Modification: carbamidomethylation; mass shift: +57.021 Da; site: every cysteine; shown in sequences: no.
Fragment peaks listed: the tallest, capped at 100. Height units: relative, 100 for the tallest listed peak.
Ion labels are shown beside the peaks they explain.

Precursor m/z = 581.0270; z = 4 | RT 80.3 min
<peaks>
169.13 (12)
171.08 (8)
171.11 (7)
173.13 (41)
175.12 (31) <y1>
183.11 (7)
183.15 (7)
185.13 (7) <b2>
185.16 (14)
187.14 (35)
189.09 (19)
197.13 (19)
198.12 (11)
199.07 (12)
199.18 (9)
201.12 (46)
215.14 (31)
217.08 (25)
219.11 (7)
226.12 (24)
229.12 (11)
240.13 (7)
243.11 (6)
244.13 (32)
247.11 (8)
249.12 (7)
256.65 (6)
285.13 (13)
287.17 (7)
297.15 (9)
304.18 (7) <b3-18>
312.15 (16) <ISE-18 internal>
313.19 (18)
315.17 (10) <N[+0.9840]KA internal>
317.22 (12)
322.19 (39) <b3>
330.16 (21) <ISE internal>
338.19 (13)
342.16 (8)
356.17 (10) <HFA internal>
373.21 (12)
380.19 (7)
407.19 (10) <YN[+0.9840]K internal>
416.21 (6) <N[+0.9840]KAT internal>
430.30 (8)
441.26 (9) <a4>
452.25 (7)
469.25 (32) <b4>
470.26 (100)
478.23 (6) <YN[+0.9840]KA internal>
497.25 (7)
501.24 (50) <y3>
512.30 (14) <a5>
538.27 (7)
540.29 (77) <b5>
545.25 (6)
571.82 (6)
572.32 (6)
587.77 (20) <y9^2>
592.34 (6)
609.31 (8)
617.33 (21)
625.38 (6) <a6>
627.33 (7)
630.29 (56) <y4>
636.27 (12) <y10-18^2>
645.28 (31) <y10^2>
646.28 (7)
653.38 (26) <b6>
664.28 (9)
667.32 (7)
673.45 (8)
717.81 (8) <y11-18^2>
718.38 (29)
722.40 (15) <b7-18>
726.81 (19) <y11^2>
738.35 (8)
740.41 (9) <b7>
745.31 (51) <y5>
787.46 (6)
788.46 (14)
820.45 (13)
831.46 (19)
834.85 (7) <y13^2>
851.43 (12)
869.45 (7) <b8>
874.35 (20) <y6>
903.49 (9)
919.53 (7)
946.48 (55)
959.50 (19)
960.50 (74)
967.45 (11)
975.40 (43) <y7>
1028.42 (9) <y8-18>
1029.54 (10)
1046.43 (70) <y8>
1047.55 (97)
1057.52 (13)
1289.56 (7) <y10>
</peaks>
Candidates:
  ALHFAISEYN[+0.9840]KATEDEYYR | probable, 90%
PTMs: deamidation on N10
Precursor mass error: +6.1 ppm
Matched intensity: 40%
Backbone bonds with an ion: 16 of 18
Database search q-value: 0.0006
Protein match: Cystatin-S (CST4, P01036)
Species: Homo sapiens
Observed mass: 2320.079 Da
Stretches of unproven order: A1-L2

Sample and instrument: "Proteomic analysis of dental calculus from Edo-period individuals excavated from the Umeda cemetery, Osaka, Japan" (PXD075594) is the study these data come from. Taxonomy: Homo sapiens. Sample conditions: material: dental calculus (archaeological). Proteolytic enzyme: trypsin. The peptide ions were fragmented by HCD; the mass spectrometer was Q Exactive Plus.